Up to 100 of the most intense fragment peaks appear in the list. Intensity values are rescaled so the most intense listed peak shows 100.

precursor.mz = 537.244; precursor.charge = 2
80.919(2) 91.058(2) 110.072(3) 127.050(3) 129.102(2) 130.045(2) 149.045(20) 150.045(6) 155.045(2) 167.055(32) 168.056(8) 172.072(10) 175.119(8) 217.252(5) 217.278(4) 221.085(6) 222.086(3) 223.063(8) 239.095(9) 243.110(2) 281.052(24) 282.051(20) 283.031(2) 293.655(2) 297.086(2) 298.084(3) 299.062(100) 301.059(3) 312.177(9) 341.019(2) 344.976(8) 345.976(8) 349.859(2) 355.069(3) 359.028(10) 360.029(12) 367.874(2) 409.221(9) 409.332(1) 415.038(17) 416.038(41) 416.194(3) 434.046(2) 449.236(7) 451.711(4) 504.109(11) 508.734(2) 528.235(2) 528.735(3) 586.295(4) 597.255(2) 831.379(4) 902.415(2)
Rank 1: GNAGGMHHHR - 90%
Formula: C42H64N20O12S | Theoretical neutral mass: 1072.4733 Da | Matched intensity: 14% | From protein: Large ribosomal subunit protein uL15 (Rpl27a, P14115) | Location: 33-42 | Order not fixed by the main ion series: G4-M6
Matched peaks: 175.119 is y1 +R, 312.177 is y2 +H, 449.236 is y3 +H, 586.295 is y4 +H, 831.379 is y7 +GGM, 416.194 is y7 2+, 902.415 is y8 +A, 451.711 is y8 2+, 508.734 is y9 2+ +N, 172.072 is b2 +GN, 243.110 is b3 +A, 155.045 is b2-NH3, 528.235 is p-H2O 2+, 528.735 is p-NH3 2+, 110.072 is imm H

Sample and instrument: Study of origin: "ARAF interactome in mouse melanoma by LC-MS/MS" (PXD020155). The sample is from Mus musculus. The sample: strain: NRAS-mutated mouse melanoma cells; material: cultured melanoma cells; medium: HAM F-12 with 10% fetal bovine serum; extract: anti-ARAF immunoprecipitation, on-bead tryptic digest. The peptides come from proteins digested with trypsin. Instrument used: Q Exactive HF-X. Fragmentation used: HCD.